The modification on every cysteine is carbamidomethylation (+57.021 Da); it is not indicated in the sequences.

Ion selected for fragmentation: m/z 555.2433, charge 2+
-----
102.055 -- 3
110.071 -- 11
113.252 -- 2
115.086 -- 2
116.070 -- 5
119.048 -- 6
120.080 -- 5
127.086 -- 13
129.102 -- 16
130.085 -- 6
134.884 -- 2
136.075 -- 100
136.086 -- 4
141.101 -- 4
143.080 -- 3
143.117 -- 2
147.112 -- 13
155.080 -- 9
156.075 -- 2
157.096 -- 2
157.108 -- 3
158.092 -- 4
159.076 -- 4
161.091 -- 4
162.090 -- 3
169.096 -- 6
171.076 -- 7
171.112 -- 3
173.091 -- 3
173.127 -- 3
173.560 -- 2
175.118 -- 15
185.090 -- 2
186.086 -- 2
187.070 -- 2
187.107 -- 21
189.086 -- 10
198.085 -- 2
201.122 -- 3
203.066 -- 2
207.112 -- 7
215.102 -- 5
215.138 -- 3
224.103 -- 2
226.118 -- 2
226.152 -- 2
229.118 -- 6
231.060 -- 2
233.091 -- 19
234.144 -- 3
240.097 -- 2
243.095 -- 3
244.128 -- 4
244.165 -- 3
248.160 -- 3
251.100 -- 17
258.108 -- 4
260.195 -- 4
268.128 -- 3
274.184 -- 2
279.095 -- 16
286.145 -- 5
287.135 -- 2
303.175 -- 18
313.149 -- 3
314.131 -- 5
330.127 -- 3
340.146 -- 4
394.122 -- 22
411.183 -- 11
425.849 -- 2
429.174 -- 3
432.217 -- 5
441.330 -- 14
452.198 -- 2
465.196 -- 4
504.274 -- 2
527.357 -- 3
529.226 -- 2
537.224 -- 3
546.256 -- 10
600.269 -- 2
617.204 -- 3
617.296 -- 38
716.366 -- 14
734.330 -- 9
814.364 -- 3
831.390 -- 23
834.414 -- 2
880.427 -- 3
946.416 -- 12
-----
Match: YDDVANEQR (prob. 0.99)
PTMs: none | Calculated monoisotopic mass: 1108.4785 Da | Precursor mass error: -5.8 ppm | Cleavages seen: 8 of 8 | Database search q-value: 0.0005 | Residues the ladder does not order: none
Ion assignments: 136.075 imm(Y) | 617.296 y5+ | 831.390 y7+ | 394.122 b3+ | 187.107 int DV-CO | 303.175 y2+ | 251.100 a2+ | 279.095 b2+ | 175.118 y1+ | 716.366 y6+ | 946.416 y8+ | 546.256 y4+ | 215.102 int DV | 432.217 y3+ | 158.092 y1-NH3+ | 258.108 int EQ | 465.196 y8-NH3++ | 157.108 y1-H2O+ | 330.127 int DDV | 171.112 int VA | 102.055 imm(E) | 814.364 y7-NH3+ | 600.269 y5-NH3+ | 240.097 int EQ-H2O | 186.086 int AN | 203.066 int DD-CO | 231.060 int DD | 143.117 int VA-CO

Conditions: The digestion used trypsin. Instrument: Q Exactive (fragmentation by HCD).